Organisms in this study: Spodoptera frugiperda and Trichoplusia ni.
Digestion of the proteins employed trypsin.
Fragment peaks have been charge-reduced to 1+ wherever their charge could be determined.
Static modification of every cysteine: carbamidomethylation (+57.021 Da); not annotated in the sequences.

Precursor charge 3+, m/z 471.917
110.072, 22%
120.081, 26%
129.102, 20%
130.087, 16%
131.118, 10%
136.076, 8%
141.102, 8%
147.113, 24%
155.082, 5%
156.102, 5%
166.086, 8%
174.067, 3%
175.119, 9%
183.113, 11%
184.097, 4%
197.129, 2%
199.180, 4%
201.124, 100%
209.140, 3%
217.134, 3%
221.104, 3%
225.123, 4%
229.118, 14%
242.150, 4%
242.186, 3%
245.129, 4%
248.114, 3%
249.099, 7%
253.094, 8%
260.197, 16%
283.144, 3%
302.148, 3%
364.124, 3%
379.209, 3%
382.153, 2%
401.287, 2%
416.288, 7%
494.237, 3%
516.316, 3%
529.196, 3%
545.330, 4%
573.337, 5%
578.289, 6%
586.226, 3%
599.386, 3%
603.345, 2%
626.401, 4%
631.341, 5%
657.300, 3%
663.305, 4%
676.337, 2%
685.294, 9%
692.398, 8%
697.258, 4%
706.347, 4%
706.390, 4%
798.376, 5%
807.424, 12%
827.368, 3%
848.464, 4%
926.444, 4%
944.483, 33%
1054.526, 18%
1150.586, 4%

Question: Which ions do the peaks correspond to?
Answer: immonium H = 110.072; immonium F = 120.081; y1-18 = 129.102; y1-17 = 130.087; y1 = 147.113; a2 = 201.124; b2 = 229.118; internal LQ = 242.150; y2-18 = 242.186; internal HD = 253.094; y2 = 260.197; internal LQH = 379.209; y4 = 416.288; internal LQHD = 494.237; y5 = 545.330; y6 = 692.398; y7 = 807.424; y8 = 944.483; y9-18 = 1054.526

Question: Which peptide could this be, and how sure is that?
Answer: DLLQHDFEGVLK 0.99

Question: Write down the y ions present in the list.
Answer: y1, y2, y4, y5, y6, y7 and y8.

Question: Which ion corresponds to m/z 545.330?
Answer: Peak at m/z 545.330, assigned y5: the last 5 residues (EGVLK), charge 1+.